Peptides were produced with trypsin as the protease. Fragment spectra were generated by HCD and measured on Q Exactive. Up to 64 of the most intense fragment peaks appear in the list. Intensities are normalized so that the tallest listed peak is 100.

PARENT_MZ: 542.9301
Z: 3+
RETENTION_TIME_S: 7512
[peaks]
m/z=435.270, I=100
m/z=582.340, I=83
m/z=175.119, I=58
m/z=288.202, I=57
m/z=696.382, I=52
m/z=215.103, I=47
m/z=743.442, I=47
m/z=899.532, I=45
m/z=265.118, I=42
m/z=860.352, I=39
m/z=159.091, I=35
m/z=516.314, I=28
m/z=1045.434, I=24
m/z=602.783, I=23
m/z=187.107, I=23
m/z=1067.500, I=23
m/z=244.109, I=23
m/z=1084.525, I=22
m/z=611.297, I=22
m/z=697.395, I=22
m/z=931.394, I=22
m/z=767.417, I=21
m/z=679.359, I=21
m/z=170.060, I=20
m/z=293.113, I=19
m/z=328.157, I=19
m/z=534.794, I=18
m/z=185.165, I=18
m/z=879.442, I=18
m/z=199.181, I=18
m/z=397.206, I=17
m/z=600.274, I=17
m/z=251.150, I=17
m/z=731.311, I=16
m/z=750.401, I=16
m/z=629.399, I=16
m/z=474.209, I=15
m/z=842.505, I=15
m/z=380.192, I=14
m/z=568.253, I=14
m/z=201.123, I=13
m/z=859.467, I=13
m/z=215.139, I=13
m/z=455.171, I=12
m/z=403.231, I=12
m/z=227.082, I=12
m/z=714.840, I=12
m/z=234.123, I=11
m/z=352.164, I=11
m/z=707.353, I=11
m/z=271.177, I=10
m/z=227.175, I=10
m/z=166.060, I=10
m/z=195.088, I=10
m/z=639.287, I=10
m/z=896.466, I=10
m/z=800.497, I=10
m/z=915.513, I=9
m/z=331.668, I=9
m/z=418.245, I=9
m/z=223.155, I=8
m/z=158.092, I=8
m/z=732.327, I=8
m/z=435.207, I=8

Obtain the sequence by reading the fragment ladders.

Precursor m/z = 542.9301, charge = 3+, neutral mass = 1625.768 Da.

y ladder, read from the C-terminal end, beginning with water plus a proton (19.018):
y1 175.119: +156.101 = R
y2 288.202: +113.083 = L/I
y3 435.270: +147.068 = F
y4 582.340: +147.070 = F
y5 696.382: +114.042 = N
y6 767.417: +71.035 = A
y7 896.466: +129.049 = E
y9 1084.525: +188.059 = a gap consistent with G + M
Subtracting the last y ion from MH+: 542.25 = an unresolved gap

b ions: N-terminus first, starting mass one proton (1.007):
b2 293.113: +292.106 = a gap consistent with E + Y
b ion 600.274: +307.161 = an unresolved gap
b ion 731.311: +131.037 = M
b ion 860.352: +129.041 = E
b ion 931.394: +71.042 = A
b ion 1045.434: +114.040 = N

Given the precursor mass, the b ion at 293.113 and the y ion at 1084.525 break bonds that are 250.15 apart: a gap consistent with H + L/I
Given the precursor mass, the b ion at 600.274 and the y ion at 1084.525 break bonds that are 57.02 apart: G

Putting the steps together: [292.106][250.15]GMEANFFLR. This is not a full sequence. L stands for leucine or isoleucine, which have the same mass.

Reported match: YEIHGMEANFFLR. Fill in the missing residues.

YE accounts for the 292.106 gap (calc. 292.106).
IH accounts for the 250.15 gap (calc. 250.143).
Peptide mass: 1625.766 Da (calculated).

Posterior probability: 99%
Fragment ions: 158.09 (y1-17), 175.12 (y1), 195.09 (internal-HG), 223.16 (internal-IH-28), 251.15 (internal-IH), 265.12 (a2), 271.18 (y2-17), 288.20 (y2), 293.11 (b2), 380.19 (internal-EIH), 418.25 (y3-17), 435.27 (y3), 455.17 (internal-HGME), 582.34 (y4), 600.27 (b5), 602.78 (y10-17^2), 611.30 (y10^2), 679.36 (y5-17), 696.38 (y5), 731.31 (b6), 750.40 (y6-17), 767.42 (y6), 860.35 (b7), 879.44 (y7-17), 896.47 (y7), 931.39 (b8), 1045.43 (b9), 1067.50 (y9-17), 1084.53 (y9)